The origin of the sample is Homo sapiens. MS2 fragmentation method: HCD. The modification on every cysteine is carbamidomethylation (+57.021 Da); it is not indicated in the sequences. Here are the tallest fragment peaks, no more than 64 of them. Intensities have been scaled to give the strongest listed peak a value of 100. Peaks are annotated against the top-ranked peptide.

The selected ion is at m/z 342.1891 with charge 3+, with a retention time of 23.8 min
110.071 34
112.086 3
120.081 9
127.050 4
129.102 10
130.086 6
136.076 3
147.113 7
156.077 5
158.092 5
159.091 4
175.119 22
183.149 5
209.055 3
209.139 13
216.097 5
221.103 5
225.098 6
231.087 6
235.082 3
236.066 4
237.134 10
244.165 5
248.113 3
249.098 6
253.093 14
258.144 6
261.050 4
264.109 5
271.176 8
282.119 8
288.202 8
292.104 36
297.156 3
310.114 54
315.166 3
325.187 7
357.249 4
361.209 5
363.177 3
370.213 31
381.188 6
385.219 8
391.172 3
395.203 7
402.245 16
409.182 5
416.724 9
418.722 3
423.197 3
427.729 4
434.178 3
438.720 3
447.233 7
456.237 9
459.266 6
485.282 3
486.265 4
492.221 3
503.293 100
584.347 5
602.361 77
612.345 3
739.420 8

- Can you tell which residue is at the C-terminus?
  R = arginine.

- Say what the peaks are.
  175.119 -> y1, 288.202 -> y2, 402.245 -> y3, 503.293 -> y4, 602.361 -> y5, 739.420 -> y6, 370.213 -> y6(2+), 427.729 -> y7(2+), 456.237 -> y8(2+), 423.197 -> b4, 158.092 -> y1-NH3, 271.176 -> y2-NH3, 385.219 -> y3-NH3, 485.282 -> y4-H2O, 486.265 -> y4-NH3, 584.347 -> y5-H2O, 361.209 -> y6-H2O(2+), 418.722 -> y7-H2O(2+), 447.233 -> y8-H2O(2+), 258.144 -> a3, 395.203 -> a4, 209.139 -> int. HV-CO, 216.097 -> int. TN, 225.098 -> int. DH-CO, 237.134 -> int. HV, 253.093 -> int. DH, 297.156 -> int. VTN-H2O, 310.114 -> int. GDH, 315.166 -> int. VTN, 409.182 -> int. GDHV, 110.071 -> imm. H, 112.086 -> imm. R-NH3

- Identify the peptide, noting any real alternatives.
  LGDHVTNLR [0.99]

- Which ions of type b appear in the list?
  b4.

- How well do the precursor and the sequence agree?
  Theoretical m/z 342.1893; mass error -0.7 ppm.